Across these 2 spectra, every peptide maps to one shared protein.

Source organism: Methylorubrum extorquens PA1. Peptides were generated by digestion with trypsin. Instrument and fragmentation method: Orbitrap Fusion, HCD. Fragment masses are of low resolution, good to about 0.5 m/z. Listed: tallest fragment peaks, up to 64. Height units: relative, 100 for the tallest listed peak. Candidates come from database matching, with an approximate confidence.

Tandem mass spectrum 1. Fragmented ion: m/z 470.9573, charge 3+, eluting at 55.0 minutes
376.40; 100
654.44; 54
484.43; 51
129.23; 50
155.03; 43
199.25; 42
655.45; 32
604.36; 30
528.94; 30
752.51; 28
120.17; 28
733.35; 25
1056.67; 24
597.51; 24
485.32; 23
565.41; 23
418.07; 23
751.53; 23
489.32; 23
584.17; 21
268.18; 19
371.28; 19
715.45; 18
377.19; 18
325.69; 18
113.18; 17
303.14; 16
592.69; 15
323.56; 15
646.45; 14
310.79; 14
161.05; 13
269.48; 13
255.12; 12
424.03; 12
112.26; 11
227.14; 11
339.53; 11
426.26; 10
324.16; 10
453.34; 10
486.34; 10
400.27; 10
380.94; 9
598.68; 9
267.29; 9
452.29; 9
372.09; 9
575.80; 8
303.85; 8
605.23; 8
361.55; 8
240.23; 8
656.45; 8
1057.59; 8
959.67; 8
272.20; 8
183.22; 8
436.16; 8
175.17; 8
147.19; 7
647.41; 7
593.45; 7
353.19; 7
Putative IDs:
* LLKPLLEDAGTLK	0.99
Peak labels:
ion	m/z
y1	147.19
y5	489.32
y6	604.36
y6(2+)	303.14
y7	733.35
y8(2+)	424.03
y9	959.67
y10	1056.67
y10(2+)	528.94
b2	227.14
b4	452.29
b5	565.41
y1-18	129.23
y4-18	400.27
a2	199.25
y6 13C	605.23
y10 13C	1057.59

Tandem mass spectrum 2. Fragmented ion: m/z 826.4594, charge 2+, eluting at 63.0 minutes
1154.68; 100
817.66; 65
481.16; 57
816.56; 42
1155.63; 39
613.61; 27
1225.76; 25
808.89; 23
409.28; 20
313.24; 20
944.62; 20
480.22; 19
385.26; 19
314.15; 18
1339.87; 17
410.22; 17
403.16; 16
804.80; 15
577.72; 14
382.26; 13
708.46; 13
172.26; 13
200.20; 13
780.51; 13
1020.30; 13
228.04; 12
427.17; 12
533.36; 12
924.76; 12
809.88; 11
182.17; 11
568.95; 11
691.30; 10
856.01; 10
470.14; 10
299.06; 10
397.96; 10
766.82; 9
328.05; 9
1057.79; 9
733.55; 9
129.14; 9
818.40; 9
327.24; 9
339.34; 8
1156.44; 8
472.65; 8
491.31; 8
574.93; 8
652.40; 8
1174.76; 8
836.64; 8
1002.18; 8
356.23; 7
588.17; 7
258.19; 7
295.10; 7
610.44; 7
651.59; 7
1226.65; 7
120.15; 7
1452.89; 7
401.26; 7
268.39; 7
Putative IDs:
* QAINAPIQGTAADIIR	0.99
Peak labels:
ion	m/z
y3	401.26
y8	816.56
y9	944.62
y10	1057.79
y11	1154.68
y12	1225.76
y12(2+)	613.61
y13	1339.87
y14	1452.89
b2	200.20
b3	313.24
b4	427.17
b7	708.46
b8	836.64
b2-18	182.17
b4-18	409.28
a2	172.26
precursor-18(2+)	817.66
y11 13C	1155.63
y12 13C	1226.65

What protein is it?
DNA polymerase I (polA, A0A1S1P3R8).

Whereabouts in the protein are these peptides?
LLKPLLEDAGTLK (520-532), QAINAPIQGTAADIIR (957-972).

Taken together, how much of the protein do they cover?
Covered: 29 of 1047 residues = 3%.